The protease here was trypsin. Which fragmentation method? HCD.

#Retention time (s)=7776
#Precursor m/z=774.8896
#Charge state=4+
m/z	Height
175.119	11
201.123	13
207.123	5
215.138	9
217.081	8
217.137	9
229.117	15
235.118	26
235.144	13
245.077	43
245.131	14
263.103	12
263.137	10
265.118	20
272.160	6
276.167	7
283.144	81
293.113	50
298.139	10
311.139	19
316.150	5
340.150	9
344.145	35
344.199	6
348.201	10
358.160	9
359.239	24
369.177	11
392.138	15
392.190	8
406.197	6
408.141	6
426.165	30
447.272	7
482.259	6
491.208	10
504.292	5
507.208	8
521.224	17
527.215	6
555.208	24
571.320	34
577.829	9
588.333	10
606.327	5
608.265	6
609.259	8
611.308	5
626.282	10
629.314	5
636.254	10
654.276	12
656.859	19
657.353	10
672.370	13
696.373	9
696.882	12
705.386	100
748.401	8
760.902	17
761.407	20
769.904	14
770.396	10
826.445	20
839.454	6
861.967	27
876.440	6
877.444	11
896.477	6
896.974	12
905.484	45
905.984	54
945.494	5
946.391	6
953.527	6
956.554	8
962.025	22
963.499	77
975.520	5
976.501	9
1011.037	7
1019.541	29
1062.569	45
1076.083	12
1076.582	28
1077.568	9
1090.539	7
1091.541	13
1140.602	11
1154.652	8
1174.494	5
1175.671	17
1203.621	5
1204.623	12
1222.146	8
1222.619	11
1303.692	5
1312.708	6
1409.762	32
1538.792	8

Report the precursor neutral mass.
3095.529 Da, i.e. (m/z − 1.00728) × 4.

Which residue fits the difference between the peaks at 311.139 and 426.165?
Gap: 115.026 | Match: aspartate (D) | Residue mass: 115.027

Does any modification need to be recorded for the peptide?
No modification to report.

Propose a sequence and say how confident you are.
YFDEVYEIDLSALEPHLVGPHTPDLAR
How sure: 0.99

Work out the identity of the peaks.
175.119 -> y1, 201.123 -> internal LS, 207.123 -> internal PH-CO, 217.081 -> internal DE-CO, 229.117 -> internal EV, 235.118 -> internal PH, 235.144 -> internal VY-CO, 245.077 -> internal DE, 263.103 -> internal FD, 263.137 -> internal VY, 265.118 -> internal YE-CO, 272.160 -> internal LSA, 283.144 -> a2, 293.113 -> internal YE, 298.139 -> internal DLS-H2O, 311.139 -> b2, 316.150 -> internal DLS, 340.150 -> internal EID-H2O, 344.145 -> internal DEV, 348.201 -> internal PHL, 358.160 -> internal EID, 359.239 -> y3, 406.197 -> internal YEI, 426.165 -> b3, 447.272 -> internal PHLV, 482.259 -> y9(2+), 504.292 -> internal PHLVG, 507.208 -> internal DEVY, 521.224 -> internal EVYE, 527.215 -> a4, 555.208 -> b4, 571.320 -> y5, 588.333 -> y11(2+), 626.282 -> a5, 654.276 -> b5, 656.859 -> y12(2+), 672.370 -> y6, 696.373 -> y13-H2O(2+), 705.386 -> y13(2+), 760.902 -> y14-H2O(2+), 761.407 -> y14-H2O(2+)+i, 769.904 -> y14(2+), 826.445 -> y15(2+), 861.967 -> y16(2+), 896.477 -> y17-H2O(2+), 896.974 -> y17-NH3(2+), 905.484 -> y17(2+), 905.984 -> y17(2+)+i, 945.494 -> y9-H2O, 946.391 -> b7, 962.025 -> y18(2+), 963.499 -> y9, 1019.541 -> y19(2+), 1062.569 -> y10, 1076.083 -> y20(2+), 1076.582 -> y20(2+)+i, 1140.602 -> y21(2+), 1174.494 -> b9, 1312.708 -> y12, 1409.762 -> y13

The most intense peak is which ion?
m/z 705.386 is identified as y13(2+), representing the last 13 residues (PHLVGPHTPDLAR), charge 2+.

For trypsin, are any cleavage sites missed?
Count: 0.

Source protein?
Aconitate hydratase A (AZI87_01405, A0A162GEI8, Bdellovibrio bacteriovorus), residues 310 to 336 (shared; other genes: 2).

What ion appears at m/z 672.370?
The peak at m/z 672.370 comes from y6, that is, the last 6 residues (TPDLAR), charge 1+.